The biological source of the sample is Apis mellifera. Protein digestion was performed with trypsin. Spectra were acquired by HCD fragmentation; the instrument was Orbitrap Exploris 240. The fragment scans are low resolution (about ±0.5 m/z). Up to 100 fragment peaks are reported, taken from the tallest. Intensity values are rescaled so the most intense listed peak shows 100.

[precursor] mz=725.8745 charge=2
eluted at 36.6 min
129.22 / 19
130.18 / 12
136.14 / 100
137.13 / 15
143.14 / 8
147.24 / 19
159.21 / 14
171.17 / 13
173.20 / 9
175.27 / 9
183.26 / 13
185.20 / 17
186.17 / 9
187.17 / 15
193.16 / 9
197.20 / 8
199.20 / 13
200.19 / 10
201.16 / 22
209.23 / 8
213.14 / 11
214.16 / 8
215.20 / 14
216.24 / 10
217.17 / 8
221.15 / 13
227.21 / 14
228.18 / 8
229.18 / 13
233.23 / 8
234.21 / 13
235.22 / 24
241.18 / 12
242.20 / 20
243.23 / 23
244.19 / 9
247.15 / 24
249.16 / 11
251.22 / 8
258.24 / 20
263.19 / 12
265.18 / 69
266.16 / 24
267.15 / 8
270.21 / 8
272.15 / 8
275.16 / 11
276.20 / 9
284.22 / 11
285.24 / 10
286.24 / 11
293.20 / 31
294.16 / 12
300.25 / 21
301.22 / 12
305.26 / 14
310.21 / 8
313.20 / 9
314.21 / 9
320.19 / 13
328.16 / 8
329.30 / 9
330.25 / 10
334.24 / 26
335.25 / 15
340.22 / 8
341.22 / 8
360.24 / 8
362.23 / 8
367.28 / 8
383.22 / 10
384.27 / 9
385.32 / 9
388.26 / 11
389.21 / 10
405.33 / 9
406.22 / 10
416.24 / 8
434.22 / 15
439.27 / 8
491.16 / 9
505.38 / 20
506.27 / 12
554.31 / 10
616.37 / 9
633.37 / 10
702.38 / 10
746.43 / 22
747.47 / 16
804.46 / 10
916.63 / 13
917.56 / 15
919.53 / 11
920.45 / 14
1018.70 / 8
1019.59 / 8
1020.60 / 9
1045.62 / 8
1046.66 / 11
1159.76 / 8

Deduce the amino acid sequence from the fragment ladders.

Charge 2+ and m/z 725.8745 put the neutral mass of the precursor at 1449.734 Da.

Start at 19.018 (water plus a proton) and follow the y series from the C-terminus:
y1 147.24: +128.22 = K/Q
y2 234.21: +86.97 = S
y3 305.26: +71.05 = A
y4 434.22: +128.96 = E
y5 505.38: +71.16 = A
y6 633.37: +127.99 = K/Q
y7 746.43: +113.06 = L/I
y9 916.63: +170.20 = a gap that may be A + V, or G + L/I (this step gives no order)
y10 1045.62: +128.99 = E
Beyond the last y ion, up to the whole peptide (MH+): 405.12 = an unassigned stretch

Series: b; read from: N-terminus; start: a proton (1.007):
b2 293.20: +292.19 = a gap that may be E + Y (this step gives no order)
b3 406.22: +113.02 = L/I

Sequence with mass gaps: <292.19>LE<170.20>L(K/Q)AEAS(K/Q). L = Leu or Ile.

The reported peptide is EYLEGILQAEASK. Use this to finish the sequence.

292.19 = EY (calculated 292.106)
170.20 = GI (calculated 170.106)
Peptide mass: 1449.735 Da (calculated).

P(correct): 0.99
Peak labels:
mz,ion
147.24,y1
234.21,y2
305.26,y3
434.22,y4
505.38,y5
633.37,y6
746.43,y7
916.63,y9
1045.62,y10
293.20,b2
406.22,b3
129.22,y1-H2O
416.24,y4-H2O
616.37,y6-NH3
275.16,b2-H2O
388.26,b3-H2O
265.18,a2
136.14,imm Y